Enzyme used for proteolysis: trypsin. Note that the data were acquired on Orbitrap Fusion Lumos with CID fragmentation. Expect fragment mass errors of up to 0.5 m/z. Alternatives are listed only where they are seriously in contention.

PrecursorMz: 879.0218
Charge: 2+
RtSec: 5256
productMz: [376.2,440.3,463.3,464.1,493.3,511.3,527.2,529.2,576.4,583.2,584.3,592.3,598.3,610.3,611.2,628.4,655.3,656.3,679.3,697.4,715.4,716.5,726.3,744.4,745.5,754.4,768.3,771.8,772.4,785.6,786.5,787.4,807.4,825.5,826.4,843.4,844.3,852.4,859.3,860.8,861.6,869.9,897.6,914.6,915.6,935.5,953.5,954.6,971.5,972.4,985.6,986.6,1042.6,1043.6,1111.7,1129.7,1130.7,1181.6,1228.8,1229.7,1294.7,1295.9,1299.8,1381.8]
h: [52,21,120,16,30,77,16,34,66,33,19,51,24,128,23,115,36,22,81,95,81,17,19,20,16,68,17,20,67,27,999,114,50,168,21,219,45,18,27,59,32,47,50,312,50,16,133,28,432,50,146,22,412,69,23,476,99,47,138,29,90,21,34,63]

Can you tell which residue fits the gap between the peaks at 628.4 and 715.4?
The step is 87.0; serine (S) has residue mass 87.0 and matches it.

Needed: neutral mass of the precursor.
The neutral mass is 1756.029 Da, from (m/z − 1.00728) × 2.

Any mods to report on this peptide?
Yes. What should be reported: a TMT 6/10/11-plex tag on K16.

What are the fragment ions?
376.2	y1
463.3	y2
576.4	y3
786.5	y5
914.6	y6
985.6	y7
1042.6	y8
1129.7	y9
1228.8	y10
1299.8	y11
529.2	b6
628.4	b7
715.4	b8
772.4	b9
843.4	b10
971.5	b11
1181.6	b13
1294.7	b14
1381.8	b15
897.6	y6-NH3
1111.7	y9-H2O
440.3	b5-H2O
511.3	b6-H2O
610.3	b7-H2O
697.4	b8-H2O
754.4	b9-H2O
825.5	b10-H2O
953.5	b11-H2O
464.1	y2 M+1
611.2	b7-H2O M+1
716.5	b8 M+1
787.4	y5 M+1
844.3	b10 M+1
915.6	y6 M+1
972.4	b11 M+1
986.6	y7 M+1
1043.6	y8 M+1
1130.7	y9 M+1
1229.7	y10 M+1
1295.9	b14 M+1

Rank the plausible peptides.
- TLTAAAVSGAQPILSK(+229.16) (confidence 99%)

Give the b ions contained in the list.
b6, b7, b8, b9, b10, b11, b13, b14 and b15.